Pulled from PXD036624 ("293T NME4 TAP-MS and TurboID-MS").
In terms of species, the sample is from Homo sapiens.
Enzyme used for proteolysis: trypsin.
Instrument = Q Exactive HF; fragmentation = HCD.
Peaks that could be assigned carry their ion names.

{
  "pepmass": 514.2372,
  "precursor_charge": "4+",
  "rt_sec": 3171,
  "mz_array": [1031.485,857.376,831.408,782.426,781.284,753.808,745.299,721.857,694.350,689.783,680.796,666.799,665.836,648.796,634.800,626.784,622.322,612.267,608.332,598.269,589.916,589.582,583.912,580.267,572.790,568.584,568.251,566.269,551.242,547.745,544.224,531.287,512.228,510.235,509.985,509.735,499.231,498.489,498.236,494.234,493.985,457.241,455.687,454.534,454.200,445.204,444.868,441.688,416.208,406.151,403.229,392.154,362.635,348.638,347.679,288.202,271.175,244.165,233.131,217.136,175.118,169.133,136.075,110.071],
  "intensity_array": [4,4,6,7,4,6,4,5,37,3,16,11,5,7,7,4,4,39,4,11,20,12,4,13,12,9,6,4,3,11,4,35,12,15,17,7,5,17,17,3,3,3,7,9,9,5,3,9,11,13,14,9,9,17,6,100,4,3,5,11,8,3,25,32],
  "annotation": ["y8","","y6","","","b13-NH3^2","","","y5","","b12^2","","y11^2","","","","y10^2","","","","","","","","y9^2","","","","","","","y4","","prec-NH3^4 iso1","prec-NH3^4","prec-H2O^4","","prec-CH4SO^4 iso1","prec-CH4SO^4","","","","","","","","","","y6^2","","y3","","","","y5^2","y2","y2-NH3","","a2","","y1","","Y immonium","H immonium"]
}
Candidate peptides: {"M(ox)LQAPESVLAEHYQDLR with a calcium ion in place of two protons (+37.947 Da); the site is not settled": "85%", "other": "15%"}
Source protein: Nucleoside diphosphate kinase, mitochondrial (NME4, O00746); Location: 73-89; Taxon: Homo sapiens; Measured neutral mass: 2052.920 Da